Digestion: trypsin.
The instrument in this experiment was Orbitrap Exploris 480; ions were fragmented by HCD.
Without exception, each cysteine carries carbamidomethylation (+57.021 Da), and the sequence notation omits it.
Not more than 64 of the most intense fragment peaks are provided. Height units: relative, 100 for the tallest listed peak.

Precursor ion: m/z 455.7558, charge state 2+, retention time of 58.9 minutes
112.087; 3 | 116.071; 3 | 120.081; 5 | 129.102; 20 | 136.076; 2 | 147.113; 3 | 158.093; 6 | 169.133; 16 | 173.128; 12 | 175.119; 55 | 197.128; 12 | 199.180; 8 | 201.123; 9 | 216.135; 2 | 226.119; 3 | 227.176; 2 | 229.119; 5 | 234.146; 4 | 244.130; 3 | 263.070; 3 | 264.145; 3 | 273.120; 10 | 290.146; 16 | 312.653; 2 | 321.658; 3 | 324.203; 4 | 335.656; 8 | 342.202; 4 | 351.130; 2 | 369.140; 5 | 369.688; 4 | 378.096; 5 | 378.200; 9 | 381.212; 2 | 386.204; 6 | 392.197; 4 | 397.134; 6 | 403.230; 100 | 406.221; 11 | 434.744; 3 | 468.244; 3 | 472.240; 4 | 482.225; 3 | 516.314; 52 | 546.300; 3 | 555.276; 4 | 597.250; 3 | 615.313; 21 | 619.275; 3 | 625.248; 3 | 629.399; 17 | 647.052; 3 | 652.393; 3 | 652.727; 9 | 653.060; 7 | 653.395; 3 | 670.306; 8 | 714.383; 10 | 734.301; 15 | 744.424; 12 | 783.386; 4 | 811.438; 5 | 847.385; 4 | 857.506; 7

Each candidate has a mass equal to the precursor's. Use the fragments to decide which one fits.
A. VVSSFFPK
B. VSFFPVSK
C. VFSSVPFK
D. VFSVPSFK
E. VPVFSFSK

Selected: E, VPVFSFSK. Ion types: b and y; matched: 3 for A, 4 for B, 3 for C, 4 for D and 9 for E.

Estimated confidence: 99%
Ion assignments: 120.08 = F immonium | 129.10 = y1-H2O | 147.11 = y1 | 169.13 = a2 | 197.13 = b2 | 216.14 = y2-H2O | 234.15 = y2 | 381.21 = y3 | 406.22 = y7++ | 468.24 = y4 | 615.31 = y5 | 714.38 = y6 | 811.44 = y7
Probably co-isolated: M[Oxidation]DDKLDLILDR [z=3] - 175.12 = y1 | 263.07 = b2 | 290.15 = y2 | 378.10 = b3 | 403.23 = y3 | 516.31 = y4 | 619.28 = b5 | 629.40 = y5 | 734.30 = b6 | 744.42 = y6 | 847.39 = b7 | 857.51 = y7